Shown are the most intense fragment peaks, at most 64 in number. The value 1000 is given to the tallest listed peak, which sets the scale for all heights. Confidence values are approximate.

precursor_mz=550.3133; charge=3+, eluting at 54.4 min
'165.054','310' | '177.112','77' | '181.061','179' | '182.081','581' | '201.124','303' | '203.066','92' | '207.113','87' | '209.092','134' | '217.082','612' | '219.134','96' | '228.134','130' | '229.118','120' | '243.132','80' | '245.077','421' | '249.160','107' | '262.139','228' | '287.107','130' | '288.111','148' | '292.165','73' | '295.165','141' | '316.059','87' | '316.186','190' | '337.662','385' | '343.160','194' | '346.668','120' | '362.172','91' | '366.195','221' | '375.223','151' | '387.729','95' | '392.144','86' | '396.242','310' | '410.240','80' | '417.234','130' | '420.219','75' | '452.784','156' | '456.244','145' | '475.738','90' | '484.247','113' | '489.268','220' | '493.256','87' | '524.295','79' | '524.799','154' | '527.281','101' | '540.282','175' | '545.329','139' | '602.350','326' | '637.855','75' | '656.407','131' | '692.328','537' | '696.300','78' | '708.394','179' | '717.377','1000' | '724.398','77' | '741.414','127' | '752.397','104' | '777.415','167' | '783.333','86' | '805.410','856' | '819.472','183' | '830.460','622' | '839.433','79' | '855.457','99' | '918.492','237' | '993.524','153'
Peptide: NKKLTAYLDLNLDK
Match confidence: 0.99
Mods: none | Formula: C74H125N19O23 | Calculated monoisotopic mass: 1647.9196 Da | Error: -0.9 ppm | Matched intensity: 28% | Bonds covered: 7 of 13 | From protein: Integral membrane protein 2B (ITM2B, Q9Y287) | Protein positions: 150-163 | Observed mass: 1647.918 Da | Stretches of unproven order: N1-A6, D13-K14
Peaks accounted for: y2 = 262.139, internal DLN = 343.160, y3 = 375.223, b7²⁺ = 410.240, internal LDLN = 456.244, y4 = 489.268, b9²⁺ = 524.295, y5 = 602.350, b11²⁺ = 637.855, b6 = 656.407, y6 = 717.377, b7 = 819.472, y7 = 830.460, y8 = 993.524

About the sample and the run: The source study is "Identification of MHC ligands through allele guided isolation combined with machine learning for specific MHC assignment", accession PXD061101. This one is from Homo sapiens. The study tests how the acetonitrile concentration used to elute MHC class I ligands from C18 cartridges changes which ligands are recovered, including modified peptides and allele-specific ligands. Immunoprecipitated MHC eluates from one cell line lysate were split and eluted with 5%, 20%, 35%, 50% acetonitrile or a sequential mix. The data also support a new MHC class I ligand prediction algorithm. W6/32 immunoprecipitation of MHC class I from CHAPS lysates, TFA elution, split onto C18 Sep-Pak with 5/20/35/50% ACN or sequential elution, C18 desalting; nanoLC (EASY-nLC 1200, C18-AQ, 44 min) on Orbitrap Exploris 480 / Q Exactive, DDA. The peptides went into the measurement without being digested by a protease. Fragmentation: HCD.